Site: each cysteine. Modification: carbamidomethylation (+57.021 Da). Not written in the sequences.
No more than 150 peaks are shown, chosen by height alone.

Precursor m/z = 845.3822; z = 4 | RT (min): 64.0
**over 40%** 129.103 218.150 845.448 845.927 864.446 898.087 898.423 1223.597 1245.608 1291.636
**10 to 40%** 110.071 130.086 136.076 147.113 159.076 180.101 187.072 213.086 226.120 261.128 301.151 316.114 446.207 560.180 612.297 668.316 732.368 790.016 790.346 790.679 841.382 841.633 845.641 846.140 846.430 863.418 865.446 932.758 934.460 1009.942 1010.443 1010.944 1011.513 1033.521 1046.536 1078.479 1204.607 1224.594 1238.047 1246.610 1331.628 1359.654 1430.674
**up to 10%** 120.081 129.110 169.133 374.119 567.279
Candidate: DAEEDKPSLMPDREQYNHPDFPVTYADAK [fairly high, 90%]
Chemical formula: C147H216N38O52S
Theoretical neutral mass: 3377.5147 Da
Precursor mass error: -4.4 ppm
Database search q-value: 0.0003
Protein: YTH domain-containing family protein (LOC101253713, A0A3Q7ED53)
Residues: 419-447
Observed mass: 3377.500 Da
Ion assignments: 147.113 = y(1); 218.150 = y(2); 567.279 = y(5); 668.316 = y(6); 864.446 = y(8); 1011.513 = y(9); 1223.597 = y(11); 612.297 = y(11)^2+; 187.072 = b(2); 316.114 = b(3); 560.180 = b(5); 1009.942 = b(17)^2+; 1078.479 = b(18)^2+; 790.016 = b(20)^3+; 129.103 = y(1)-H2O; 130.086 = y(1)-NH3; 159.076 = a(2); 374.119 = int EED; 110.071 = immonium H; 120.081 = immonium F; 136.076 = immonium Y; 790.346 = b(20)^3+ isotope; 790.679 = b(20)^3+ 2nd isotope; 865.446 = y(8) isotope; 1010.443 = b(17)^2+ isotope; 1010.944 = b(17)^2+ 2nd isotope; 1224.594 = y(11) isotope

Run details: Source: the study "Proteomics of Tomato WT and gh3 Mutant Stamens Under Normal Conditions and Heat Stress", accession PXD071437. The sample under study is from Solanum lycopersicum. Conditions of this sample: strain: Micro-Tom; material: stamens from 10 mm floral buds. For digestion, trypsin was used. Acquired on Q Exactive.